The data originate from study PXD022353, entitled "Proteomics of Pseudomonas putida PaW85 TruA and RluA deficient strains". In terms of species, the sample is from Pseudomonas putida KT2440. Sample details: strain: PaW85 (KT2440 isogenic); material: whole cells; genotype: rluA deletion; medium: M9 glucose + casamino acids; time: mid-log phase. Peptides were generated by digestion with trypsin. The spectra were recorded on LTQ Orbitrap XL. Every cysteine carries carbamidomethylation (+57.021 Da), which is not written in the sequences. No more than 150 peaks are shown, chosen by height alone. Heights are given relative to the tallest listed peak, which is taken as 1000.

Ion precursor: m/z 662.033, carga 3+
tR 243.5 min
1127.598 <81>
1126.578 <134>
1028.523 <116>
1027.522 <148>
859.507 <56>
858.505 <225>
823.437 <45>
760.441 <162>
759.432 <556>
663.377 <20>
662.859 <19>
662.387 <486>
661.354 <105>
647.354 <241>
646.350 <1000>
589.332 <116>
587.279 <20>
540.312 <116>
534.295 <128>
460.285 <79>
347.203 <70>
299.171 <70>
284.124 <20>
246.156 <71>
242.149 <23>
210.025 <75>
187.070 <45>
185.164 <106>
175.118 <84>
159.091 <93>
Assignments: 175.118 y1 +R, 246.156 y2 +A, 347.203 y3 +T, 460.285 y4 +L, 589.332 y5 +E, 646.350 y6 +G, 759.432 y7 +I, 858.505 y8 +V, 242.149 b2 +LQ, 299.171 b3 +G, 540.312 b5 +LQ, 823.437 b8 +PGE, 1027.522 b10 +FG, 1126.578 b11 +V, 187.070 int GE, 284.124 int PGE, 587.279 int PGEFGV, 647.354 y6 13C, 760.441 y7 13C, 859.507 y8 13C, 1028.523 b10 13C
Candidates:
#1 LQGLQPGEFGVVIGELTAR, probability 0.99
Mods: none; Explained intensity: 75%; Protein: Lipoprotein releasing system, permease protein (lolE, Q88KY3); Protein's organism: Pseudomonas putida; Observed mass: 1983.077 Da; Order not shown by the fragments: L1-Q2, L4-Q5, P6-E8, F9-G10